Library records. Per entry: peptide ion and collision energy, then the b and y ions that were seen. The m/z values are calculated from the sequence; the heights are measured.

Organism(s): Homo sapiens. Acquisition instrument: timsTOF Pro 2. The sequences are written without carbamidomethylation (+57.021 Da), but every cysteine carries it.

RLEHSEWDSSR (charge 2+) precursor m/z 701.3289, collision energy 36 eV
349.183 85 y_3
536.294 33 b_4
650.289 56 y_5
752.369 87 b_6
866.364 100 y_7
1053.475 63 b_8
1245.549 48 y_10

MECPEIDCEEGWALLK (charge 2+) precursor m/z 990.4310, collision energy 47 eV
261.090 83 b_2
421.121 100 b_3
444.318 24 y_4
518.174 85 b_4
647.216 48 b_5
687.419 79 y_6
760.300 47 b_6
816.461 41 y_7
875.327 49 b_7
1035.358 43 b_8
1105.535 14 y_9
1220.562 92 y_10
1333.646 44 y_11
1559.741 35 y_13
1607.581 21 b_13

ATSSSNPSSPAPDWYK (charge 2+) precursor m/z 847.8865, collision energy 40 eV
310.176 33 y_2
496.255 48 y_3
548.231 65 b_6
708.335 74 y_5
819.348 29 b_9
876.425 77 y_7
963.457 42 y_8
987.438 100 b_11
1050.489 34 y_9
1147.542 35 y_10
1348.617 39 y_12
1385.597 55 b_14
1548.660 37 b_15

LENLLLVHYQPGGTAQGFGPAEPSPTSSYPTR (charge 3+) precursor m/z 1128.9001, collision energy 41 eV
373.219 68 y_3
536.283 28 y_4
546.770 37 y_10 2+
583.345 34 b_5
611.291 62 y_11 2+
689.380 41 b_12 2+
695.336 48 y_13 2+
710.347 45 y_6
723.847 100 y_14 2+
795.497 23 b_7
797.381 60 y_15 2+
825.892 58 y_16 2+
867.962 53 b_16 2+
908.447 28 y_8
925.439 22 y_18 2+
932.556 26 b_8
970.007 55 b_18 2+
998.518 50 b_19 2+
1032.985 44 y_21 2+
1081.511 33 y_22 2+
1082.563 25 b_21 2+
1092.532 38 y_10
1095.620 22 b_9
1147.084 69 b_22 2+
1221.575 22 y_11
1223.678 29 b_10
1389.664 24 y_13
1446.686 27 y_14

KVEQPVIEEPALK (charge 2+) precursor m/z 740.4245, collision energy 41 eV
331.234 66 y_3
357.213 47 b_3
428.287 87 y_4
485.272 62 b_4
557.329 49 y_5
681.393 36 b_6
686.372 51 y_6
794.477 66 b_7
799.456 68 y_7
898.524 5 y_8
923.520 33 b_8
995.577 100 y_9
1052.562 19 b_9
1123.636 23 y_10
1220.652 23 b_11
1252.678 25 y_11

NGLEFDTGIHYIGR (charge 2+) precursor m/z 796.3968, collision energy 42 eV
285.156 56 b_3
345.224 17 y_3
414.198 45 b_4
508.288 40 y_4
561.267 51 b_5
645.347 100 y_5
676.294 43 b_6
758.431 44 y_6
777.341 30 b_7
815.452 42 y_7
834.363 56 b_8
916.500 55 y_8
947.447 39 b_9
1031.527 63 y_9
1084.506 23 b_10
1178.595 21 y_10
1307.638 36 y_11
1420.722 15 y_12

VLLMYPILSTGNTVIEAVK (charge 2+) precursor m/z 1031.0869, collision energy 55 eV
246.181 20 y_2
326.244 100 b_3
446.261 48 y_4
457.284 34 b_4
559.345 45 y_5
620.348 32 b_5
658.413 28 y_6
717.400 40 b_6
830.484 33 b_7
873.504 30 y_8
930.525 20 y_9
1030.601 15 b_9
1031.573 22 y_10
1118.605 28 y_11
1231.689 40 y_12
1441.826 21 y_14
1604.889 28 y_15

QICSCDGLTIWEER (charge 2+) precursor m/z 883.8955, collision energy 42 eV
433.204 46 y_3
489.213 64 b_4
619.283 53 y_4
732.367 73 y_5
833.415 100 y_6
1003.521 43 y_8
1118.548 49 y_9
1365.610 65 y_11

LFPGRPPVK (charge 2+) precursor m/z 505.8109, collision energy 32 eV
440.287 51 y_4
596.388 34 y_5
653.409 65 y_6
750.462 100 y_7
897.531 19 y_8

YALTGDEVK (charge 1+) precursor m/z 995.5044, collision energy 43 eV
547.272 72 y_5
621.288 51 b_6
648.320 68 y_6
750.330 50 b_7
761.404 100 y_7
832.441 93 y_8
849.399 62 b_8

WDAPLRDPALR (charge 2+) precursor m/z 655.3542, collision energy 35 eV
302.114 81 b_2
456.293 100 y_4
571.320 47 y_5
727.421 44 y_6
739.389 52 b_6
854.416 82 b_7
951.468 40 b_8
1022.505 43 b_9
1135.589 49 b_10

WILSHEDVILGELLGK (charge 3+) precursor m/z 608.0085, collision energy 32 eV
490.745 100 b_8 2+
559.345 67 y_5
729.451 52 y_7
842.535 72 y_8
980.484 13 b_8

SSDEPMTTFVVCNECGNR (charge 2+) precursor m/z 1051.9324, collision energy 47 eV
346.183 52 y_3
506.214 61 y_4
516.194 100 b_5
647.234 73 b_6
849.329 42 b_8
909.330 64 y_7
996.398 58 b_9
1008.399 93 y_8
1095.466 45 b_10
1107.467 51 y_9
1194.535 36 b_11
1254.535 67 y_10
1355.583 70 y_11
1456.631 79 y_12
1684.724 38 y_14